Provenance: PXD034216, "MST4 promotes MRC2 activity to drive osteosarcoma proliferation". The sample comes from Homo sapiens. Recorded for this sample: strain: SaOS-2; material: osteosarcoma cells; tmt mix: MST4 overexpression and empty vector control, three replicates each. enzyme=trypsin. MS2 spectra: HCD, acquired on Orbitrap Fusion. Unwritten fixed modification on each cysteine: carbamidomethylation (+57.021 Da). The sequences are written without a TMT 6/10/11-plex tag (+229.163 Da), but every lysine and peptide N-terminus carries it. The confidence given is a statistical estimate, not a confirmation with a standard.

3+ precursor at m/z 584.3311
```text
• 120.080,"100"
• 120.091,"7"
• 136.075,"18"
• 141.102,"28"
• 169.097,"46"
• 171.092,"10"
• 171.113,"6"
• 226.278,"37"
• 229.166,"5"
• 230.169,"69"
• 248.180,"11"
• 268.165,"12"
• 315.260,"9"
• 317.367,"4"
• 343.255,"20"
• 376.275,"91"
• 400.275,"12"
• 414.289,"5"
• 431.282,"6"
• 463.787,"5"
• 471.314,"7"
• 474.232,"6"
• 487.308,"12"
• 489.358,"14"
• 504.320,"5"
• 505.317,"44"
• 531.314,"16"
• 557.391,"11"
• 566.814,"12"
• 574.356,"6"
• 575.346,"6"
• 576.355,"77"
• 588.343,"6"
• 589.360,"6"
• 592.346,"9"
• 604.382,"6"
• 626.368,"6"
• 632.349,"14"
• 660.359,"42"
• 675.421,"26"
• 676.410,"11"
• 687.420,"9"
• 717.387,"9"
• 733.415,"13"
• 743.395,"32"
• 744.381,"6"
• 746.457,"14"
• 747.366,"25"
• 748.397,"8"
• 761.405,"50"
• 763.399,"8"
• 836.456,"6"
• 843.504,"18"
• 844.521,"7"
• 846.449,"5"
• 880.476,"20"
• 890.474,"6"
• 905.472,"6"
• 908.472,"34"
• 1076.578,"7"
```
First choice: IGMETFPAVAEK - 0.99
Elemental formula: C74[13C]8H133N15[15N]2O22S | Mass error: -1.5 ppm | Share of listed intensity explained: 71% | Backbone bonds with an ion: 11 of 11 | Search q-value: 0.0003 | Source protein: Telomerase-binding protein EST1A (SMG6, Q86US8) | Species: Homo sapiens | Observed mass: 1749.971 Da | Residues the ladder does not order: none
Peak annotations: immonium F (120.080) | y1 (376.275) | y3 (576.355) | whole tag (230.169) | b5 (761.405) | int(PA) (169.097) | y2 (505.317) | b4 (660.359) | b6 (908.472) | b5-H2O (743.395) | int(PA-CO) (141.102) | y4 (675.421) | a6 (880.476) | b1 (343.255) | y6 (843.504) | b3 (531.314) | y5 (746.457) | a5 (733.415) | b2 (400.275) | int(PAV) (268.165) | y2-H2O (487.308) | a1 (315.260) | int(AV) (171.113) | b6-H2O (890.474)